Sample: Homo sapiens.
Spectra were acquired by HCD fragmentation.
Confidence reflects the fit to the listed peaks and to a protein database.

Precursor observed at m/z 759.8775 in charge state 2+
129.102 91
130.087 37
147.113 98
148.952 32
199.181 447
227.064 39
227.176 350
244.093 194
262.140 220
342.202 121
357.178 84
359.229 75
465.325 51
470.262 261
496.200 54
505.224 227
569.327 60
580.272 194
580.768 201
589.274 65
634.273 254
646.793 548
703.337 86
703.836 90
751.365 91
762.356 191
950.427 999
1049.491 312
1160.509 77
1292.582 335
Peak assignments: 147.11 y1, 262.14 y2, 505.22 y4, 634.27 y5, 762.36 y6, 950.43 y8, 1049.49 y9, 589.27 y10++, 1292.58 y11, 646.79 y11++, 703.34 y12++, 227.18 b2, 342.20 b3, 470.26 b4, 569.33 b5, 129.10 y1-H2O, 130.09 y1-NH3, 1160.51 y10-NH3, 580.27 y10-H2O++, 580.77 y10-NH3++, 199.18 a2, 751.37 p-NH3++, 244.09 int(DQ), 357.18 int(LDQ), 703.84 y12++ isotope
Likeliest peptide: LLDQVGMKENEDK
Confidence: confident
Alternative assignments: none in contention
Calculated monoisotopic mass: 1517.7396 Da | Mass error: +0.6 ppm | Protein: Natural cytotoxicity triggering receptor 3 ligand 1 (NCR3LG1, Q68D85) | Protein positions: 148-160 | Organism: Homo sapiens | Order taken from the database: G6-M7, N10-E11